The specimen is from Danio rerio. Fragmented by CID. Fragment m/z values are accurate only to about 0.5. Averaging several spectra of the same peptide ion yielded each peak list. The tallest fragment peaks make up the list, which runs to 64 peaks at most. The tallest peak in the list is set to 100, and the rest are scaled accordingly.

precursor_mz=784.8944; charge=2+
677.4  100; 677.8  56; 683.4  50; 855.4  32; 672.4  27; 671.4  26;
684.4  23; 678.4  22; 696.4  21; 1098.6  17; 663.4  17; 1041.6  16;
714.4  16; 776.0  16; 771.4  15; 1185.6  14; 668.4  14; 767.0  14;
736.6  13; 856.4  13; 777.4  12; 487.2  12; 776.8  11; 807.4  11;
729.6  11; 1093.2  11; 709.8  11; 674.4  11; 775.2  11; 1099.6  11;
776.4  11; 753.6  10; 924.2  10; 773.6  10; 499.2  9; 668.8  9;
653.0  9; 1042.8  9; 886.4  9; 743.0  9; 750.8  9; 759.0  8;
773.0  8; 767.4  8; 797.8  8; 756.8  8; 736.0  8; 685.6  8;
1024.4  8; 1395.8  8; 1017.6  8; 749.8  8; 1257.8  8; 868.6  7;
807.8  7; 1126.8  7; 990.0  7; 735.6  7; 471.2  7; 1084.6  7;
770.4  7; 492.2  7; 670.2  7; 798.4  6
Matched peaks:
ion	m/z
y4+	487.2
y6+ +PV	683.4
y7+ +D	798.4
y8+ +G	855.4
y9+ +W	1041.6
y10+ +G	1098.6
y11+ +S	1185.6
y13++ +PA	677.4
b6+	471.2
b8+ +GW	714.4
b9+ +G	771.4
b10+ +D	886.4
b8-H2O+	696.4
prec-H2O++	776.0
y6+ iso1	684.4
y8+ iso1	856.4
y10+ iso1	1099.6
Interpretation: SGAPASGWGDPVNVVR (confidence 0.99)
PTMs: none; Molecular formula: C68H105N21O22